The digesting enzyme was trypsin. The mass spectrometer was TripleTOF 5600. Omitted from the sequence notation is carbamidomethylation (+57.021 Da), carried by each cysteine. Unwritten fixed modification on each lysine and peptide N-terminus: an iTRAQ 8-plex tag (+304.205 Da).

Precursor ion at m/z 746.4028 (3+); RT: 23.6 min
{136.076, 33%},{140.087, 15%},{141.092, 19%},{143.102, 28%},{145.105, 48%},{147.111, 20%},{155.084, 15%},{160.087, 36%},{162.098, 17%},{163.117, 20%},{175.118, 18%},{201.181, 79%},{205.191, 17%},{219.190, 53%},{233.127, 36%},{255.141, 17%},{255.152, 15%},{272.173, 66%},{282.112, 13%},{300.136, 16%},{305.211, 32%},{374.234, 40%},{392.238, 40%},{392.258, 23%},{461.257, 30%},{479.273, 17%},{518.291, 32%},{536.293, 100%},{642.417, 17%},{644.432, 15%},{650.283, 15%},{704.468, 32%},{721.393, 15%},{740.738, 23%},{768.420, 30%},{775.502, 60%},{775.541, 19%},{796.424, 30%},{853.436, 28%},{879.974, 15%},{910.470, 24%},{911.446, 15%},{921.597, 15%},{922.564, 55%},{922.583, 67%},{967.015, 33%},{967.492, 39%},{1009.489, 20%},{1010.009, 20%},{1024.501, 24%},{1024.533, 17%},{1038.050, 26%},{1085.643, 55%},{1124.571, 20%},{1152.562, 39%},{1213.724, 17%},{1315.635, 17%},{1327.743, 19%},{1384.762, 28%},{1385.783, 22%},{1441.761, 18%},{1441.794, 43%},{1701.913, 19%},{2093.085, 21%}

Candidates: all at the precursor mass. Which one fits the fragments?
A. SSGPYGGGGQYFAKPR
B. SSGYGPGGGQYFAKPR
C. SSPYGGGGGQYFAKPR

SSGPYGGGGQYFAKPR (A). Totals of matched b and y ions: 23 for A, 20 for B and 21 for C.

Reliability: secure, 99%
Identified fragments:
175.118 → y1 +R
272.173 → y2 +P
704.468 → y3 +K
775.502 → y4 +A
922.583 → y5 +F
1085.643 → y6 +Y
1213.724 → y7 +Q
1327.743 → y9 +GG
1384.762 → y10 +G
1441.794 → y11 +G
721.393 → y11²⁺
1701.913 → y13 +PY
879.974 → y14²⁺ +G
392.238 → b1 +S
479.273 → b2 +S
536.293 → b3 +G
796.424 → b5 +PY
853.436 → b6 +G
910.470 → b7 +G
967.492 → b8 +G
1024.501 → b9 +G
1152.562 → b10 +Q
1315.635 → b11 +Y
255.141 → y2-NH3
461.257 → b2-H2O
518.291 → b3-H2O
768.420 → a5
1124.571 → a10
740.738 → prec-NH3³⁺
155.084 → GP internal
136.076 → Imm-Y
305.211 → intact tag